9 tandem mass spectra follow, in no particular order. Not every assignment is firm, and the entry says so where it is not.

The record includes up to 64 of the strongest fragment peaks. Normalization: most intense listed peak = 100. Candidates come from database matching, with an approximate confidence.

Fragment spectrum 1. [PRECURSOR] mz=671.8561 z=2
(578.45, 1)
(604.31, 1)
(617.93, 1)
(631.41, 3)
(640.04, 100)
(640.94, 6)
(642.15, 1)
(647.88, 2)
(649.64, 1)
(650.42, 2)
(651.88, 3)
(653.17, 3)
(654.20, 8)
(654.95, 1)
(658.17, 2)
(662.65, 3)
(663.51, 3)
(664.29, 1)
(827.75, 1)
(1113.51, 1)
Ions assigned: none
Call: (tmt)-SM(ox)NSTGSGK(tmt), low, 60%

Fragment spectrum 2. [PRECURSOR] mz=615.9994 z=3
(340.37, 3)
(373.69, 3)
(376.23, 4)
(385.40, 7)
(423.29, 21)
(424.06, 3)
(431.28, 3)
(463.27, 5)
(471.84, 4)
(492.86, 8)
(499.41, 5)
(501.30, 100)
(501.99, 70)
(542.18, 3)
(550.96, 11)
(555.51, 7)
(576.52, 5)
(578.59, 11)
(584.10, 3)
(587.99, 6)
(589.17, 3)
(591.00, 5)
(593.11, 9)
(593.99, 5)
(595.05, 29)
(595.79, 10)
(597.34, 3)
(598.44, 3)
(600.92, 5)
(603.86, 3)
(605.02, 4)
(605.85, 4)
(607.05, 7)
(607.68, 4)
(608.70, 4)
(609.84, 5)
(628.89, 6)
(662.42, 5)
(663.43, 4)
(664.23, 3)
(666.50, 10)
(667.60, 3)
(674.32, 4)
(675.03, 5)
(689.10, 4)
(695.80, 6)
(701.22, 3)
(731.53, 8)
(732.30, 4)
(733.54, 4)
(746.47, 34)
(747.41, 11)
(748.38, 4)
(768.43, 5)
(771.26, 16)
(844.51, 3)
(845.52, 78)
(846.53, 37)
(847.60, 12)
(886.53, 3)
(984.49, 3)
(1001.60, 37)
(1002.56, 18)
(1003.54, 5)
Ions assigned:
mz,ion
385.40,y3
423.29,b6^2+
499.41,y4
501.30,y8^2+
550.96,y9^2+
593.11,b9^2+
662.42,y5
746.47,b5
747.41,b5 isotope
771.26,b12-H2O^2+
845.52,b6
846.53,b6 isotope
1001.60,y8
1002.56,y8 isotope
Call: (tmt)-LQSGMVPNQYNPLR, high, 90%
Elemental formula: C78[13C]4H133N22[15N]O23S
Share of listed intensity explained: 54%
Bonds covered: 5 of 13
Organism: Homo sapiens
Order not fixed by the main ion series: L1-M5, P7-Q9, P12-R14

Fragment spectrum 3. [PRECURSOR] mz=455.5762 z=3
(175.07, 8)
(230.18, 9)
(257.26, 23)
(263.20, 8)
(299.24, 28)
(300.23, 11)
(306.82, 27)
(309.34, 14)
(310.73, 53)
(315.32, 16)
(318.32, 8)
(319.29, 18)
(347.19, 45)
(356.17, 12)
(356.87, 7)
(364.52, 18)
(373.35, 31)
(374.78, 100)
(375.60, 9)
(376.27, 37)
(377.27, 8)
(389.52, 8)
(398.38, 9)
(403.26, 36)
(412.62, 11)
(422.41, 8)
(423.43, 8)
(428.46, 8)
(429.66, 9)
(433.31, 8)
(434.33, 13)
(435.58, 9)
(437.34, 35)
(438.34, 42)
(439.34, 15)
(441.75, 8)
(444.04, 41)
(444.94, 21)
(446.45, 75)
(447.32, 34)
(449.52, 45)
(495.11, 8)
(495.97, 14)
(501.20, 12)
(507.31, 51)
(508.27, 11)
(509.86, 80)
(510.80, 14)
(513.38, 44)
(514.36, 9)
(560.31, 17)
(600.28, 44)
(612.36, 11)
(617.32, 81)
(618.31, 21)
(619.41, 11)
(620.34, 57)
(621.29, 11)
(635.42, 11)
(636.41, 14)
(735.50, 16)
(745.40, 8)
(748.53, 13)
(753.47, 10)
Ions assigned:
mz,ion
309.34,b4^2+
310.73,y3^2+
373.35,b5^2+
374.78,y4^2+
376.27,y1
377.27,y1 isotope
403.26,y5^2+
560.31,b3
617.32,b4
618.31,b4 isotope
620.34,y3
621.29,y3 isotope
745.40,b5
748.53,y4
Call: (tmt)-NESGQEDK(tmt), high, 90%
Elemental formula: C50[13C]8H95N13[15N]2O22
Share of listed intensity explained: 33%
Bonds covered: 4 of 7
Organism: Homo sapiens
Order not fixed by the main ion series: N1-S3, E6-D7

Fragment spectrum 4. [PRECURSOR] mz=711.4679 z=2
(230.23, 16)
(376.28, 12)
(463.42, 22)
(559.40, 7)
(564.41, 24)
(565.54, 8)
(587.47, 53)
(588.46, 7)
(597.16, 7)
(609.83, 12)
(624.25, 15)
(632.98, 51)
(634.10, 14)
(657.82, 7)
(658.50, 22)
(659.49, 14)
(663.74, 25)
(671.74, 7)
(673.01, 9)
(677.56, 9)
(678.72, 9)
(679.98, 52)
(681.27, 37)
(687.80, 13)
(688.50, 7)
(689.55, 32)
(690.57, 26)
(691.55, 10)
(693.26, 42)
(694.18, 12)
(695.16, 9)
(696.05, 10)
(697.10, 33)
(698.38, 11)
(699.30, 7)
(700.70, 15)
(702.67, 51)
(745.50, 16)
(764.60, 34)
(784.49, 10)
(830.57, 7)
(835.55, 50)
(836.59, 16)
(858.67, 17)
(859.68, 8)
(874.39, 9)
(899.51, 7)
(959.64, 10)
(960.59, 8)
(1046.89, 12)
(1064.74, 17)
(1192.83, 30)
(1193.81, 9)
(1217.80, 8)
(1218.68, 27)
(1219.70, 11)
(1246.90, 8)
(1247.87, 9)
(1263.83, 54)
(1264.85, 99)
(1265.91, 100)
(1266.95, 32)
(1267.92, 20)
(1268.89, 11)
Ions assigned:
mz,ion
376.28,y1
463.42,y2
559.40,a1
564.41,y3
565.54,y3 isotope
587.47,b1
588.46,b1 isotope
658.50,b2
677.56,y4
702.67,precursor-H2O^2+
745.50,b3
764.60,y5
830.57,a4
835.55,y6
836.59,y6 isotope
858.67,b4
859.68,b4 isotope
959.64,b5
Call: (tmt)-K(tmt)ASLTSK(tmt), low, 50%; else (tmt)-K(tmt)ASITSK(tmt), low, 50%
Leucine and isoleucine cannot be told apart here.

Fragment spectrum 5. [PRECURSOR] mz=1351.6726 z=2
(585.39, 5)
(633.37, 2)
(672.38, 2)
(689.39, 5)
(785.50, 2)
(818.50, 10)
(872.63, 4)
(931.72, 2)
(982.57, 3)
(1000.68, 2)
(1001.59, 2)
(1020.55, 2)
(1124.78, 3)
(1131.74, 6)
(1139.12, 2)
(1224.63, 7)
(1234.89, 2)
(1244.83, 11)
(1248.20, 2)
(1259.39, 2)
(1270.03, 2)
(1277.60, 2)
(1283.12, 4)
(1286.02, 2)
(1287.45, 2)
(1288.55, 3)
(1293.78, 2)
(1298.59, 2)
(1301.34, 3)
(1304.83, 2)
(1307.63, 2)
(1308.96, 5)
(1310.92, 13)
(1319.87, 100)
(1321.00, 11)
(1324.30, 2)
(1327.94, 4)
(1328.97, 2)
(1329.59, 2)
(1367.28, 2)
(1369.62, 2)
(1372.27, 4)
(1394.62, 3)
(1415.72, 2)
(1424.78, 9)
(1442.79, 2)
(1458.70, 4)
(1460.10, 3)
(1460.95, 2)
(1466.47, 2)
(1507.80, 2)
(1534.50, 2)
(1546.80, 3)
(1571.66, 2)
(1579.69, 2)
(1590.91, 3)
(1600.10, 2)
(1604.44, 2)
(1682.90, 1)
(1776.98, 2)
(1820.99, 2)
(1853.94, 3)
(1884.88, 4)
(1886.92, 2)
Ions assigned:
mz,ion
585.39,b3
689.39,y6
818.50,y7
872.63,b6
982.57,b7-H2O
1000.68,b7
1001.59,b7 isotope
1020.55,y9
1131.74,b8
1224.63,y11
1244.83,b9
1458.70,y13
1507.80,a12
1682.90,b13
1884.88,b15
Call: (tmt)-LIESLSQMLSM(ox)GFSDEGGWLTR, very high, 98%
Elemental formula: C115[13C]4H189N28[15N]O38S2
Share of listed intensity explained: 22%
Bonds covered: 9 of 21
Organism: Homo sapiens
Order not fixed by the main ion series: L1-E3, S4-S6, S10-M11, G12-F13, S14-D15, G17-R22

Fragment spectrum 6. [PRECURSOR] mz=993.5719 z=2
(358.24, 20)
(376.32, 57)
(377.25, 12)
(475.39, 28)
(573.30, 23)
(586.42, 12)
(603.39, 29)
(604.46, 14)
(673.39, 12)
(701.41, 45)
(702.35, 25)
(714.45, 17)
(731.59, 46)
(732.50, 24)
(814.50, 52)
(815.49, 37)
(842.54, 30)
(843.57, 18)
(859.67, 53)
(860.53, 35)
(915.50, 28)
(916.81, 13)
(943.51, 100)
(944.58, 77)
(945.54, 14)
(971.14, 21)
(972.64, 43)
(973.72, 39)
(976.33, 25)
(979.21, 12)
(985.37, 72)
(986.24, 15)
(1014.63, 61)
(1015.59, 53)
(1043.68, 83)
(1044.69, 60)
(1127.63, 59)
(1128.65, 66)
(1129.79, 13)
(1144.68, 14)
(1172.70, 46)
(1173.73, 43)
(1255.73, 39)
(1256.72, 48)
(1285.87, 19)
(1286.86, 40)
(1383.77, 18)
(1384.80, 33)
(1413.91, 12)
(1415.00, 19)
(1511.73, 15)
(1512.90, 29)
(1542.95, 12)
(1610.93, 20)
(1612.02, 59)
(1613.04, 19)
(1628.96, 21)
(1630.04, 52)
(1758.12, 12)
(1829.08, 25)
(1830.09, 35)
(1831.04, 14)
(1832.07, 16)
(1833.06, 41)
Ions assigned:
mz,ion
358.24,b1
376.32,y1
377.25,y1 isotope
475.39,y2
573.30,b3
586.42,y3-NH3
603.39,y3
604.46,y3 isotope
673.39,a4
701.41,b4
702.35,b4 isotope
714.45,y4-NH3
731.59,y4
732.50,y4 isotope
814.50,b5
842.54,y5-NH3
843.57,y5-NH3 isotope
859.67,y5
860.53,y5 isotope
915.50,a6
943.51,b6
944.58,b6 isotope
972.64,y6
1014.63,b7
1043.68,y7
1044.69,y7 isotope
1127.63,b8
1172.70,y8
1173.73,y8 isotope
1255.73,b9
1285.87,y9
1383.77,b10
1413.91,y10
1511.73,b11
1610.93,b12
1628.96,y12
Call: (tmt)-QSQQLEALQQQVK(tmt), very high, 99%
Elemental formula: C80[13C]8H150N22[15N]2O27
Share of listed intensity explained: 61%
Bonds covered: 11 of 12
Organism: Homo sapiens
Order not fixed by the main ion series: S2-Q3

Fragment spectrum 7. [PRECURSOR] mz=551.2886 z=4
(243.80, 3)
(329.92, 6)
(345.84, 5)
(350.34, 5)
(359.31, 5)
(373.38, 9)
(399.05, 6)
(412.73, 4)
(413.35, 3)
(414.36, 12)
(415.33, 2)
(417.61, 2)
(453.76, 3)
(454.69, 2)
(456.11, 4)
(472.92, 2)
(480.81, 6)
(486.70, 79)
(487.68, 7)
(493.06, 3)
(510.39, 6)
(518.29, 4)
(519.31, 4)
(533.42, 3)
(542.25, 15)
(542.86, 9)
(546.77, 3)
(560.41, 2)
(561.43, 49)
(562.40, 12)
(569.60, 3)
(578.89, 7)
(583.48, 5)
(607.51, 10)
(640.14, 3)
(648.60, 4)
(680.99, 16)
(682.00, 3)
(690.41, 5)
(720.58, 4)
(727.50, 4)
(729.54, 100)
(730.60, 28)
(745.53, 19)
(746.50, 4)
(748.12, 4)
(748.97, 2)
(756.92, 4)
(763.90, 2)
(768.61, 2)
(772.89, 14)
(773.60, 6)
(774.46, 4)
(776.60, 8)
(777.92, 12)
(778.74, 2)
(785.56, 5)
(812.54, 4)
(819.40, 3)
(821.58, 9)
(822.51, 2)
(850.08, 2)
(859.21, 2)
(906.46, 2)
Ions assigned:
mz,ion
373.38,b5^2+
414.36,b2
415.33,b2 isotope
486.70,y13^3+
510.39,y9^2+
533.42,a3
561.43,b3
562.40,b3 isotope
578.89,y10^2+
607.51,y11^2+
680.99,y12^2+
690.41,y6
727.50,b5-H2O
729.54,y13^2+
745.53,b5
746.50,b5 isotope
756.92,b12^2+
772.89,y14^2+
785.56,b13^2+
819.40,y7
821.58,y15^2+
906.46,y8
Call: (tmt)-LAFPSPFGHLSEGFSHSR, very high, 99%
Elemental formula: C99[13C]4H149N26[15N]O27
Share of listed intensity explained: 65%
Bonds covered: 12 of 17
Organism: Homo sapiens
Order not fixed by the main ion series: L1-A2, F14-R18

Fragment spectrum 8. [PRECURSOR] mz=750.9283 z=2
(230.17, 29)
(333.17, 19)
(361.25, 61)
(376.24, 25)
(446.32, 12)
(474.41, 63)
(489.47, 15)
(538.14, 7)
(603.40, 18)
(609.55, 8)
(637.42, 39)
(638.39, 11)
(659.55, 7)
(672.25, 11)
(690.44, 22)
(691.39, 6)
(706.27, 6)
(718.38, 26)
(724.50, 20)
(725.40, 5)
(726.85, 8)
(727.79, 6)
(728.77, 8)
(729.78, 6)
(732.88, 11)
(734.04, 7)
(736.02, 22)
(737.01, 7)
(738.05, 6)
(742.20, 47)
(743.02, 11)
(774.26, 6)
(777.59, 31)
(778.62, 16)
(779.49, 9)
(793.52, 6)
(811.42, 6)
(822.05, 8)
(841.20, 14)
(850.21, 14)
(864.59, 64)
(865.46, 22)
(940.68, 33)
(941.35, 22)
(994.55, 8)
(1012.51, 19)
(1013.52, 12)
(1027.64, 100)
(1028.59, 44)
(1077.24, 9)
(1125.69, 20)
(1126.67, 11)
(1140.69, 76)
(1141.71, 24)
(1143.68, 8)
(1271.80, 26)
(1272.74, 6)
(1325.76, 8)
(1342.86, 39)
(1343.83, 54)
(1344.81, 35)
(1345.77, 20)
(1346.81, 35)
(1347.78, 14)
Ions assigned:
mz,ion
333.17,a1
361.25,b1
376.24,y1
446.32,a2
474.41,b2
489.47,y2
603.40,y3
609.55,a3
637.42,b3
638.39,b3 isotope
690.44,y4
691.39,y4 isotope
724.50,b4
725.40,b4 isotope
742.20,precursor-H2O^2+
777.59,y5
778.62,y5 isotope
793.52,b5-H2O
811.42,b5
864.59,y6
865.46,y6 isotope
994.55,b7-H2O
1012.51,b7
1013.52,b7 isotope
1027.64,y7
1028.59,y7 isotope
1125.69,b8
1126.67,b8 isotope
1140.69,y8
1141.71,y8 isotope
Call: (tmt)-MIYSSSNLK(tmt), very high, 99%
Elemental formula: C61[13C]8H115N13[15N]2O19S
Share of listed intensity explained: 61%
Bonds covered: 8 of 8
Organism: Homo sapiens
Order not fixed by the main ion series: none

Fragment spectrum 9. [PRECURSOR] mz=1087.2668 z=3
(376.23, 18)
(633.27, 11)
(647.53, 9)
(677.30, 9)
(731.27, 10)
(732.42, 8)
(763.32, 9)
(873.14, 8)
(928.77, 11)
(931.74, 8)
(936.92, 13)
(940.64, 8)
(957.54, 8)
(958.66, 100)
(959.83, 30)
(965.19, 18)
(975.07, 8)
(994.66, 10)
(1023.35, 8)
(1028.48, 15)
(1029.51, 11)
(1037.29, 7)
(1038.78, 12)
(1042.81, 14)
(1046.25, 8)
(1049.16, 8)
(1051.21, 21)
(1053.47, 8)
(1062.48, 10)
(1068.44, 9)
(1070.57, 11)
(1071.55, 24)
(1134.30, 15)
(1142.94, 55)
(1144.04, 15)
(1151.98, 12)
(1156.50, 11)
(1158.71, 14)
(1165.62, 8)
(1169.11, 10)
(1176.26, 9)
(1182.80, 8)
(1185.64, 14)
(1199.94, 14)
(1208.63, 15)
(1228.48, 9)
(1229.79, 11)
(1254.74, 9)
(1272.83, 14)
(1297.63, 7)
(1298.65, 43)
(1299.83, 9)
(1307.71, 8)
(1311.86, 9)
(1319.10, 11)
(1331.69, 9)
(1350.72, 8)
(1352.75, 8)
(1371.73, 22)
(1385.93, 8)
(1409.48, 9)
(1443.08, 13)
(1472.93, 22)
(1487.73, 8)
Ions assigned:
mz,ion
376.23,y1
647.53,y4
940.64,y7-H2O or b7-H2O
958.66,y7
959.83,y7 isotope
994.66,y17^2+ or b17^2+
1071.55,b8 or y8
1142.94,b20-H2O^2+ or y20-H2O^2+
1151.98,y20^2+ or b20^2+
1158.71,y9
1185.64,b9
1254.74,y10-H2O or b10-H2O
1272.83,y10
1298.65,b23-H2O^2+
1350.72,b24^2+
1371.73,b11
1385.93,y11
1443.08,b26^2+
1472.93,b12
Call: (tmt)-VGLLDC(cam)ALNSVTADSEINSLPTISALK(tmt), high, 90%
Elemental formula: C136[13C]8H245N33[15N]2O47S
Share of listed intensity explained: 48%
Bonds covered: 10 of 26
Organism: Homo sapiens
Order not fixed by the main ion series: V1-N9, S10-V11, A13-E16, S19-L20, P21-I23, A25-L26

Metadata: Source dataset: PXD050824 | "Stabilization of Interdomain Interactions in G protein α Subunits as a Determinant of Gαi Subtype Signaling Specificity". Source species: Homo sapiens. Proteolysis: trypsin. Fragment spectra were generated by CID and measured on Orbitrap Fusion. Fragment tolerance: 0.5 m/z.